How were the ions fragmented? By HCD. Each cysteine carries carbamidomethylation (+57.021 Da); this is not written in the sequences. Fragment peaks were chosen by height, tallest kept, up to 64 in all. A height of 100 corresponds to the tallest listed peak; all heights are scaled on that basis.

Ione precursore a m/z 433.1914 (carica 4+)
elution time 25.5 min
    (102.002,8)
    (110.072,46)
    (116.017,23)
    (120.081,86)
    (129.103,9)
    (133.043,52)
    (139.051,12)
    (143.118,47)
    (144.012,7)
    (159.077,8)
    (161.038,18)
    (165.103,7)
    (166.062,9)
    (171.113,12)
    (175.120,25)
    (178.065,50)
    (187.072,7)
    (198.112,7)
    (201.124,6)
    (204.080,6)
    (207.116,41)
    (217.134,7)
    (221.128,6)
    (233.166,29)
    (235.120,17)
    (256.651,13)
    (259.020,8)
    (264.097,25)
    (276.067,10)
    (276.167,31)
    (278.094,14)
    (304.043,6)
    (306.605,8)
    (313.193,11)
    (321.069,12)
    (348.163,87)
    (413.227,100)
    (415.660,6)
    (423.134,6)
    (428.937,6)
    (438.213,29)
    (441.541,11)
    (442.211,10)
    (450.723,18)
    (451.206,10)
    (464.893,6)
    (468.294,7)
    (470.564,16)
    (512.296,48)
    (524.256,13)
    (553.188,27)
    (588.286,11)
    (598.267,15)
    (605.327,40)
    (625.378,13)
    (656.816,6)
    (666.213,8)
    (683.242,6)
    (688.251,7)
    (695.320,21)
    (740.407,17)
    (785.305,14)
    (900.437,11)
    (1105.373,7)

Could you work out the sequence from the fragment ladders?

The neutral mass of the precursor (m/z 433.1914, 4+) is 1728.736 Da.

y ladder (C-terminus first), start = water + proton (19.018):
y1 175.120: +156.102 = R
y2 276.167: +101.047 = T
y3 413.227: +137.060 = H
y4 512.296: +99.069 = V
y5 625.378: +113.082 = L/I
y6 740.407: +115.029 = D
y7 900.437: +160.030 = C(+57.02)
Interval from the last y ion to the full peptide (MH+): 829.31 = an unassigned stretch

b series read N-terminus first; origin at a proton (1.007):
b2 321.069: +320.062 = maybe C(+57.02) + C(+57.02)
b? 683.242: +362.173 = an unassigned stretch
b? 1105.373: +422.131 = an unassigned stretch

The complement of y 900.437 lies 147.07 from b 683.242: F

The steps fix <320.062><362.173>FCDLVHTR, where a mass stands for residues that they leave open. L = Leu or Ile.

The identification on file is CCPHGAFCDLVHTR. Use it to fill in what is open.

320.062 Da is C(cam)C(cam), whose residues add up to 320.061.
362.173 Da is PHGA, whose residues add up to 362.170.
Calculated mass 1728.728 Da; observed 1728.736 Da.

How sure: 0.99
Assignments:
110.072 H immonium
120.081 F immonium
133.043 a(1)
175.120 y(1)
198.112 y(3)-H2O^2
207.116 y(3)^2
235.120 PH internal
256.651 y(4)^2
276.067 CD internal
276.167 y(2)
278.094 b(4)^2
306.605 b(5)^2
313.193 y(5)^2
321.069 b(2)
413.227 y(3)
415.660 b(7)^2
423.134 FCD internal
428.937 precursor-NH3^4
438.213 y(11)^3
442.211 y(7)-NH3^2
450.723 y(7)^2
470.564 y(12)^3
512.296 y(4)
524.256 y(8)^2
553.188 b(9)^2
588.286 y(10)^2
625.378 y(5)
656.816 y(11)^2
683.242 b(6)
740.407 y(6)
900.437 y(7)
1105.373 b(9)